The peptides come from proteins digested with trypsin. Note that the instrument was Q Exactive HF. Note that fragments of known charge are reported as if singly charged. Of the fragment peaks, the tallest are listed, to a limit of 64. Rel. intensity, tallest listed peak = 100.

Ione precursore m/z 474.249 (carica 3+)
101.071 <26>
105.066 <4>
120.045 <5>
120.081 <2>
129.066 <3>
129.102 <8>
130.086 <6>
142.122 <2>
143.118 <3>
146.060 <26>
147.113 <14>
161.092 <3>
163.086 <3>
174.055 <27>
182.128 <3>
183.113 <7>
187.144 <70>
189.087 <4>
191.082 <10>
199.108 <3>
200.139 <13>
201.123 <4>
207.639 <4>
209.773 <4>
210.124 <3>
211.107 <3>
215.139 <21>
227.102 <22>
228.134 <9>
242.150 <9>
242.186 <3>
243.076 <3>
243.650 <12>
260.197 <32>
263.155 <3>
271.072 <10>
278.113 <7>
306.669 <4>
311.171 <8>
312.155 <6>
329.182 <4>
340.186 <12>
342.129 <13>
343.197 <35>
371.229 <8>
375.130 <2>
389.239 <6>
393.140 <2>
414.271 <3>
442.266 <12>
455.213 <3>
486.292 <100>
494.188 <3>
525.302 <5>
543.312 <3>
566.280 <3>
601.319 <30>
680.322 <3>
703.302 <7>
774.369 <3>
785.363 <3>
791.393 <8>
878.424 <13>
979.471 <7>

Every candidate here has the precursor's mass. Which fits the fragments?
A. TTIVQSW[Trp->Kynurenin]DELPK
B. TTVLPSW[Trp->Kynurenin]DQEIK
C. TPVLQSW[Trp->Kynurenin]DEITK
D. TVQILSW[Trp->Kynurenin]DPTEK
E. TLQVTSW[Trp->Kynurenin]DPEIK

Answer: E

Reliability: 90%
Peak annotations:
- y1, 147.113
- y2, 260.197
- y3, 389.239
- y4, 486.292
- y4++, 243.650
- y5, 601.319
- y6, 791.393
- y7, 878.424
- y8, 979.471
- b2, 215.139
- b3, 343.197
- b4, 442.266
- b5, 543.312
- y1-H2O, 129.102
- y1-NH3, 130.086
- y2-H2O, 242.186
- y3-H2O, 371.229
- y6-NH3, 774.369
- b5-H2O, 525.302
- a2, 187.144
- a4, 414.271
- int. TS-CO, 161.092
- int. VT-H2O, 183.113
- int. TS, 189.087
- int. PE-CO, 199.108
- int. QV-CO, 200.139
- int. VT, 201.123
- int. PE, 227.102
- int. QV, 228.134
- int. LQ, 242.150
- int. SW[Trp->Kynurenin], 278.113
- int. QVT-H2O, 311.171
- int. QVT, 329.182
- int. PEI, 340.186
- int. DPE, 342.129
- int. SW[Trp->Kynurenin]D-H2O, 375.130
- int. SW[Trp->Kynurenin]D, 393.140
- int. DPEI, 455.213
- int. TSW[Trp->Kynurenin]D, 494.188
- Imm-Q, 101.071